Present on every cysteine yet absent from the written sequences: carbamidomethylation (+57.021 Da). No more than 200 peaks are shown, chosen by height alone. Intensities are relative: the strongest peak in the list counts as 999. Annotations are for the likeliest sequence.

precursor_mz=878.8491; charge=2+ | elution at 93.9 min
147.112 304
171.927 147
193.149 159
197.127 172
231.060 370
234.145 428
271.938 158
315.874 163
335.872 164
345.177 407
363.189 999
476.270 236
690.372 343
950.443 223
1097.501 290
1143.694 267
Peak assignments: y1 = 147.112 | b2 = 231.060 | y2 = 234.145 | y3-H2O = 345.177 | y3 = 363.189 | y4 = 476.270 | y6 = 690.372 | y8 = 950.443 | y9 = 1097.501
What it could be:
  DDEGNEM(ox)EMDVIESK [0.90]
  DDEGNEMEM(ox)DVIESK [0.10]
Elemental formula: C68H109N17O33S2; Calculated monoisotopic mass: 1755.6815 Da; Protein match: Uncharacterized protein (B9G79_07195, A0A1Z3N7B4); Taxon: Bdellovibrio bacteriovorus; Residues the ladder does not order: E3-E6, E8-M9, D10-V11

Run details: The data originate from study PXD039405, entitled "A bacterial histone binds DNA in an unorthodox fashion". The sample: organism: Bdellovibrio bacteriovorus; material: cells; extract: whole cell extract; method: Q Exactive, HCD, 120 min gradient. For digestion, trypsin was used. The data were collected using HCD fragmentation.